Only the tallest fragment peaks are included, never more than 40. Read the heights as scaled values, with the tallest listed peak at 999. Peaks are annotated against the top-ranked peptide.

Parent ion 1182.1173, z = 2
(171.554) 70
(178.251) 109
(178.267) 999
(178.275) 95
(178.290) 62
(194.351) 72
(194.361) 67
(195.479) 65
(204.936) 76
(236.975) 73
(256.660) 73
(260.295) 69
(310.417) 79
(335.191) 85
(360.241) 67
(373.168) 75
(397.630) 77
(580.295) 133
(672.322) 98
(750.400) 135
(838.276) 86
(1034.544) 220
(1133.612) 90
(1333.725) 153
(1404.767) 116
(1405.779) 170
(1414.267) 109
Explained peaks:
y11: 1034.54
y15 isotope: 1405.78
y14: 1333.73
y8: 750.40
y6: 580.30
y15: 1404.77
b7: 672.32
y12: 1133.61
y3: 335.19
int. LGSD: 373.17
Match: ALGSDLDSSLASLVGNLGISGTTSK
Probability: 0.90
Elemental formula: C99H171N27O39
Calculated mass: 2362.2227 Da
Precursor error: -1.1 ppm
Matched intensity: 36%
Bond coverage: 8 of 24
Protein match: Clathrin coat assembly protein AP180 (SNAP91, A0A096N6S3)
Position in protein: 738-762

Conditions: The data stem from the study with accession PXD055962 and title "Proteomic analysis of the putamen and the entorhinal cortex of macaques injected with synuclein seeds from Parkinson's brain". Putamen and entorhinal cortex patches lysed in RIPA; 5 µg protein short SDS-PAGE, in-gel trypsin digestion, peptide extraction; label-free LC-MS/MS on Orbitrap Fusion Lumos. Sample conditions: organism: Papio (baboon). Proteins were proteolysed with trypsin. Instrument: Orbitrap Fusion Lumos (fragmentation by HCD).